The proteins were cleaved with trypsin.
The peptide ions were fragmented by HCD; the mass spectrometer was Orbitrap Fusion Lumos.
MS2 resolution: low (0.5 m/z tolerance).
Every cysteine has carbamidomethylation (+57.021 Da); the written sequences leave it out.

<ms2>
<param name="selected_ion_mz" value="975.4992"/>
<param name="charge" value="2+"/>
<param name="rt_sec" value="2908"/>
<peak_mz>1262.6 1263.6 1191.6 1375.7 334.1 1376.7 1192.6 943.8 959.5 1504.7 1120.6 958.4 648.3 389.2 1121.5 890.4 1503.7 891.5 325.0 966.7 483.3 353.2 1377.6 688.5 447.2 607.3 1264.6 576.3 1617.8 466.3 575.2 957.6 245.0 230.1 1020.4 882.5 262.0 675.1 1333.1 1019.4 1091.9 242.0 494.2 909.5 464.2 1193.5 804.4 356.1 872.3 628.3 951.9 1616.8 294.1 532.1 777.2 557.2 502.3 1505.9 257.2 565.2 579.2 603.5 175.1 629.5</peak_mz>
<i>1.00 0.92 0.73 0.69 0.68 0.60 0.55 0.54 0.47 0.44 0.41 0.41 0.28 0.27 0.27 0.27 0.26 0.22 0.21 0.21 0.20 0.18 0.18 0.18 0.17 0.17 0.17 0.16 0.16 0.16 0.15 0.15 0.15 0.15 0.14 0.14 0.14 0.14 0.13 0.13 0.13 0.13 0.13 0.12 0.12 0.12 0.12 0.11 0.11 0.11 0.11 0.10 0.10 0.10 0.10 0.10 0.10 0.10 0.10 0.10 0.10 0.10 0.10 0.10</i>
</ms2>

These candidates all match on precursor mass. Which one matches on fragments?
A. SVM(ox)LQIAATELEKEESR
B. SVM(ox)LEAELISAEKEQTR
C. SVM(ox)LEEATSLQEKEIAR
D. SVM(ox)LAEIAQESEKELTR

Option: A; peptide: SVM(ox)LQIAATELEKEESR.

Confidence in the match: secure
Interpreted peaks:
175.1	y1
245.0	y2-NH3
262.0	y2
334.1	b3
447.2	b4
557.2	b5-H2O
575.2	b5
648.3	y5
688.5	b6 or y12^2+
777.2	y6
882.5	y15^2+
890.4	y7
966.7	prec-H2O^2+
1019.4	y8
1120.6	y9
1121.5	y9 M+1
1191.6	y10
1192.6	y10 M+1
1262.6	y11
1263.6	y11 M+1
1375.7	y12
1376.7	y12 M+1
1503.7	y13
1616.8	y14